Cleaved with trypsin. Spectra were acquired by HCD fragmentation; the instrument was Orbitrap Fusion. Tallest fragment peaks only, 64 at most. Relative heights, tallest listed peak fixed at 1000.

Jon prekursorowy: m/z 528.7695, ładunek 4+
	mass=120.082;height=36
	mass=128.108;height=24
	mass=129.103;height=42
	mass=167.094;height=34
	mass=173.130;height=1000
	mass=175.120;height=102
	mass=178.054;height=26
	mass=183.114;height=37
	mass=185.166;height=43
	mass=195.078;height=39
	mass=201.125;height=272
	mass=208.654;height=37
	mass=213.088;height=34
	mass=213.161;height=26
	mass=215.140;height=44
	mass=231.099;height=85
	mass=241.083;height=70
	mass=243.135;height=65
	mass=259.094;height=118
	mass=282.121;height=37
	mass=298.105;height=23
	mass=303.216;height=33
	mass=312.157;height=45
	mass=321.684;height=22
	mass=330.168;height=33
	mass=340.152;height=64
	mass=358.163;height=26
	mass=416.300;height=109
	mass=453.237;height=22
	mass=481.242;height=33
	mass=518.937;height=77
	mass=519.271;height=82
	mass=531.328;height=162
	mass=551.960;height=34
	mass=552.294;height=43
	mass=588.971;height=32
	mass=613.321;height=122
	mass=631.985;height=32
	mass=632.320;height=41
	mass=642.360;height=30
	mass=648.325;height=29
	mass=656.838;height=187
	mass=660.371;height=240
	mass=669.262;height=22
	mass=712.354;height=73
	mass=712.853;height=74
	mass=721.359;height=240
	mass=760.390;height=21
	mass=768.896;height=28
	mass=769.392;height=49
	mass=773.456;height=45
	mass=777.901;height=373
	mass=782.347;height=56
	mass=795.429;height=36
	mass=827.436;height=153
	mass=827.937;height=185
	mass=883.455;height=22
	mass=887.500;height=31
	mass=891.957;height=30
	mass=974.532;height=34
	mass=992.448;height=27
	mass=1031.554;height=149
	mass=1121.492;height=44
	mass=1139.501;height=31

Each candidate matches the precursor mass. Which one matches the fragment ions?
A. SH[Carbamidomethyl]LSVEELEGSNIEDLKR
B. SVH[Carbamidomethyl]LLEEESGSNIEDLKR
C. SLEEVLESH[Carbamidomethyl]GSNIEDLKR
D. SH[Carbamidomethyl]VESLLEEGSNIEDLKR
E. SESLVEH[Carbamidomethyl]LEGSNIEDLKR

Best fit: C

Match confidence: 90%
Fragment ions: a2 at 173.130; y1 at 175.120; b2-H2O at 183.114; internal-VL-CO at 185.166; b2 at 201.125; y3²⁺ at 208.654; internal-VL at 213.161; internal-LE-CO at 215.140; internal-EE-CO at 231.099; internal-EE-H2O at 241.083; internal-LE at 243.135; internal-EE at 259.094; internal-SH[Carbamidomethyl] at 282.121; y2 at 303.216; b3-H2O at 312.157; y5-H2O²⁺ at 321.684; b3 at 330.168; internal-EEV-H2O at 340.152; internal-EEV at 358.163; y3 at 416.300; y12³⁺ at 481.242; y13³⁺ at 518.937; y13³⁺ M+1 at 519.271; y4 at 531.328; y14³⁺ at 551.960; y14³⁺ M+1 at 552.294; y10²⁺ at 613.321; y5-H2O at 642.360; y11-NH3²⁺ at 648.325; y11²⁺ at 656.838; y5 at 660.371; y12-H2O²⁺ at 712.354; y12-NH3²⁺ at 712.853; y12²⁺ at 721.359; y13-H2O²⁺ at 768.896; y13-NH3²⁺ at 769.392; y6 at 773.456; y13²⁺ at 777.901; y14²⁺ at 827.436; y14²⁺ M+1 at 827.937; y7 at 887.500; y15²⁺ at 891.957; y8 at 974.532; y9 at 1031.554